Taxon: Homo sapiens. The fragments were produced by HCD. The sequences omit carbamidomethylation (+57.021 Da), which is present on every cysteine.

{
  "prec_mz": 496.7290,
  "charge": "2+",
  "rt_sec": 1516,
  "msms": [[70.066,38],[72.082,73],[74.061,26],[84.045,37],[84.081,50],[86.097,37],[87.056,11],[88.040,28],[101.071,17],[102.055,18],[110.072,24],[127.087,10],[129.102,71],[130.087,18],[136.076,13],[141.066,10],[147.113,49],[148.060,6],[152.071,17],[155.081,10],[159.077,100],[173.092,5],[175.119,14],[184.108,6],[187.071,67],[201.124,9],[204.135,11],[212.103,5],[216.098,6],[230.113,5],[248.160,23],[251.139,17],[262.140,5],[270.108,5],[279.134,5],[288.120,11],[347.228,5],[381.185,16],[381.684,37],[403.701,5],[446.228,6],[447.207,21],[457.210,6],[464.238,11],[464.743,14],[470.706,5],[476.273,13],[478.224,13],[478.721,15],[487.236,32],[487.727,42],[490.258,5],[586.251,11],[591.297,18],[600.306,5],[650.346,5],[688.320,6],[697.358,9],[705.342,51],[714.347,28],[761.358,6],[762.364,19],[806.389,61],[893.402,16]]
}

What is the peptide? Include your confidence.
DATNDQ[+0.9840]VTK (99%)

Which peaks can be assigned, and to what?
159.077: a2; 72.082: Imm-V; 129.102: y1-H2O; 187.071: b2; 806.389: y7; 705.342: y6; 84.081: Imm-K-NH3; 147.113: y1; 487.727: p-H2O++; 88.040: a1; 74.061: Imm-T; 248.160: y2; 130.087: y1-NH3; 591.297: y5; 476.273: y4; 87.056: Imm-N; 288.120: b3; 155.081: AT-H2O internal; 201.124: VT internal; 216.098: TN internal; 688.320: y6-NH3; 403.701: y7++; 347.228: y3; 173.092: AT internal; 270.108: b3-H2O

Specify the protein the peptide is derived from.
Isocitrate dehydrogenase [NADP] cytoplasmic (IDH1, O75874), residues 50 to 58.

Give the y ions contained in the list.
y1, y2, y3, y4, y5, y6 and y7.